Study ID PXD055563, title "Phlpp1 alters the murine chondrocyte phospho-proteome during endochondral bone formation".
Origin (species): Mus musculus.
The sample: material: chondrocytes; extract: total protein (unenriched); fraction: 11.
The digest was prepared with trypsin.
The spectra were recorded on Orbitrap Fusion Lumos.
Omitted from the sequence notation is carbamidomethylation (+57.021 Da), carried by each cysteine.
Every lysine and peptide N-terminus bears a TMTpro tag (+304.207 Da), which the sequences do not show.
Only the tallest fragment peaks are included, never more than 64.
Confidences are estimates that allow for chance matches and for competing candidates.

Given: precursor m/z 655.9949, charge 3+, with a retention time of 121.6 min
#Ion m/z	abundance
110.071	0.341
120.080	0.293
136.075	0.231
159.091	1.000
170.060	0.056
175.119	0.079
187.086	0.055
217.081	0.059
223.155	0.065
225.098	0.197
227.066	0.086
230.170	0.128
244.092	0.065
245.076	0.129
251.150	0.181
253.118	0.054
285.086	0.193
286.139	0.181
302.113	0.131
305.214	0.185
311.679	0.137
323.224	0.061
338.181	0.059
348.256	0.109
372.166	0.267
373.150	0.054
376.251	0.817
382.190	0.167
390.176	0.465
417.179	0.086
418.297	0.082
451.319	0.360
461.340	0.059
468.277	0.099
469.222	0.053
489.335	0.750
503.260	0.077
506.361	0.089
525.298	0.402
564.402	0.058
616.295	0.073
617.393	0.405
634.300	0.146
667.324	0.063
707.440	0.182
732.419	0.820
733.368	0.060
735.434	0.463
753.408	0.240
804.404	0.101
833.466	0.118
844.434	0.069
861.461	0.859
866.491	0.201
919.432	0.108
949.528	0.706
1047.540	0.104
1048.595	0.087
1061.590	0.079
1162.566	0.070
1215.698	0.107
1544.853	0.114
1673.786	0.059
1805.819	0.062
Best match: ALQDEWDAVMLHSF - very high, 99%
Molecular formula: C83[13C]7H133N19[15N]2O26S | Monoisotopic mass: 1964.9627 Da | Precursor error: +0.1 ppm | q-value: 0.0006 | Organism: Mus musculus | Peptide ends: one end was not made by the enzyme
Peak identities:
110.071 imm H
120.080 imm F
159.091 imm W
217.081 int. DE-CO
223.155 int. LH-CO
225.098 int. HS
227.066 int. DE-H2O
244.092 int. QD
245.076 int. DE
251.150 int. LH
253.118 y2
286.139 int. DAV
302.113 int. WD
305.214 whole tag
338.181 int. LHS
348.256 a1
372.166 y3-H2O
373.150 int. WDA
376.251 b1
382.190 int. MLH
390.176 y3
417.179 int. DAVM
461.340 a2
469.222 int. MLHS
489.335 b2
503.260 y4
616.295 y5-H2O
617.393 b3
634.300 y5
732.419 b4
733.368 y6
804.404 y7
833.466 a5
844.434 b5-NH3
861.461 b5
919.432 y8
1047.540 b6
1162.566 b7